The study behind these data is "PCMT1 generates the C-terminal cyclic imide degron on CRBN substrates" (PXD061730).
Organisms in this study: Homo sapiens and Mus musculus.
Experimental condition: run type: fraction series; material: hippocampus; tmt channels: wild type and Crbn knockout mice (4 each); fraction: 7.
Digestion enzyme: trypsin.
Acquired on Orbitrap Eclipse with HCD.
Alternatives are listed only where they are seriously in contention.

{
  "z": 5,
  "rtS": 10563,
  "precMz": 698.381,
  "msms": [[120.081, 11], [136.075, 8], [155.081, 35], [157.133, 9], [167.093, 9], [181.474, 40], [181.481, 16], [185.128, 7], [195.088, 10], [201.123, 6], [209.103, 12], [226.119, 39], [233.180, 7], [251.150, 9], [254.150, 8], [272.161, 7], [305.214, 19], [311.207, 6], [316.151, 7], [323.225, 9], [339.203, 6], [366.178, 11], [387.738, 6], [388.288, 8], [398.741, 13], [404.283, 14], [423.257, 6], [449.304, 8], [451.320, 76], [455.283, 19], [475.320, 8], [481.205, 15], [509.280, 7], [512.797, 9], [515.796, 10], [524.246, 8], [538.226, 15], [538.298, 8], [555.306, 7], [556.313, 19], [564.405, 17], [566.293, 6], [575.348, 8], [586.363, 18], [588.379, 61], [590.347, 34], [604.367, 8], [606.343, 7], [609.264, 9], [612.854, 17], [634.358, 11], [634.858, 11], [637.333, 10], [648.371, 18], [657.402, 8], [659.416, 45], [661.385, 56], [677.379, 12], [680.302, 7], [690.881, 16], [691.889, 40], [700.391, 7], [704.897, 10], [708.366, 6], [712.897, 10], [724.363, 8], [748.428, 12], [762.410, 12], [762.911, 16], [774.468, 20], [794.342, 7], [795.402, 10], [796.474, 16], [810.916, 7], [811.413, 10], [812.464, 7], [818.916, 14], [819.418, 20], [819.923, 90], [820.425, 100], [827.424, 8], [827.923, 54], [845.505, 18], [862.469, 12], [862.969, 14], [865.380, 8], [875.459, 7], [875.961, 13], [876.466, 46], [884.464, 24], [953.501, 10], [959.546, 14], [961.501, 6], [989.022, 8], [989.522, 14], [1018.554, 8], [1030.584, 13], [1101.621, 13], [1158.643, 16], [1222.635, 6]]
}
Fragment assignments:
m/z 451.320: y1+
m/z 588.379: y2+
m/z 659.416: y3+
m/z 796.474: y4+
m/z 398.741: y4++
m/z 455.283: y5++
m/z 512.797: y6++
m/z 556.313: y7++
m/z 612.854: y8++
m/z 648.371: y9++
m/z 691.889: y10++
m/z 748.428: y11++
m/z 812.464: y13++
m/z 404.283: b1+
m/z 475.320: b2+
m/z 590.347: b3+
m/z 661.385: b4+
m/z 774.468: b5+
m/z 845.505: b6+
m/z 959.546: b7+
m/z 1030.584: b8+
m/z 1101.621: b9+
m/z 1158.643: b10+
m/z 704.897: b12++
m/z 762.410: b13++
m/z 819.923: b14++
m/z 876.466: b15++
m/z 961.501: b17++
m/z 810.916: b14-H2O++
m/z 811.413: b14-NH3++
m/z 157.133: internal AL-CO
m/z 167.093: internal GH-CO
m/z 185.128: internal AL
m/z 195.088: internal GH
m/z 201.123: internal LS
m/z 209.103: internal HA
m/z 251.150: internal HL
m/z 254.150: internal ALS-H2O
m/z 272.161: internal ALS
m/z 316.151: internal LSD
m/z 366.178: internal HLD
m/z 481.205: internal HLDD
m/z 305.214: intact tag
m/z 762.911: b13++ iso1
m/z 820.425: b14++ iso1
First choice: [TMTpro]-VADALANAAGHLDDLP[Oxidation]GALSALSDLHAHK[TMTpro] (75%); or another sequence or form (25%)
Observed mass: 3486.869 Da